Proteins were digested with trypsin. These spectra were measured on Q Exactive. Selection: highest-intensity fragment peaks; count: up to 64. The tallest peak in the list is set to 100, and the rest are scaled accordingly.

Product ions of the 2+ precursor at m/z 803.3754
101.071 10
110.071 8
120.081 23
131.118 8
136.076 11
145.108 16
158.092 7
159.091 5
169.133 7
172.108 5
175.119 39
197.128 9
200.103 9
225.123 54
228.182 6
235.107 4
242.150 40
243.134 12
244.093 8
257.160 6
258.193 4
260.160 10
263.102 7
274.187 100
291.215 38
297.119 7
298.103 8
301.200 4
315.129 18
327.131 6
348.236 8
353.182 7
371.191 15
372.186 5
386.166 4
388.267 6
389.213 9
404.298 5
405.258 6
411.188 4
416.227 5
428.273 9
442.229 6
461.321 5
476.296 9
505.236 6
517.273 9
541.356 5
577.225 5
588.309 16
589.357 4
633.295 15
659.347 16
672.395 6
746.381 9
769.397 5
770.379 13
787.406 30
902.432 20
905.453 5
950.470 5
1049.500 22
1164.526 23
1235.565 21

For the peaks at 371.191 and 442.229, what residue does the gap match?
The observed gap, 71.038, agrees with the residue mass of alanine (A), 71.037.

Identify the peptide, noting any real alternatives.
[Acetyl]-SLQADFDQAAQDVR (confidence 0.99)

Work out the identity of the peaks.
101.07 imm. Q; 120.08 imm. F; 158.09 y1-17; 172.11 int. QA-28; 175.12 y1; 200.10 int. QA; 225.12 b2-18; 235.11 int. DF-28; 242.15 int. LQ; 243.13 b2; 244.09 int. DQ; 257.16 y2-17; 263.10 int. DF; 274.19 y2; 315.13 int. QAD; 353.18 b3-18; 371.19 b3; 372.19 y3-17; 386.17 int. DQAA; 389.21 y3; 442.23 b4; 517.27 y4; 588.31 y5; 659.35 y6; 769.40 y7-18; 770.38 y7-17; 787.41 y7; 902.43 y8; 1049.50 y9; 1164.53 y10; 1235.57 y11

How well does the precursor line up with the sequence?
Error -4.2 ppm vs. calculated m/z 803.3788.

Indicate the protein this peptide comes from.
Acyl-CoA-binding domain-containing protein 7 (Acbd7, Q9D258), residues 2 to 15.

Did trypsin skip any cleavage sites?
None.

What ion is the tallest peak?
What appears at m/z 274.187 is y2, namely the last 2 residues (VR), charge 1+.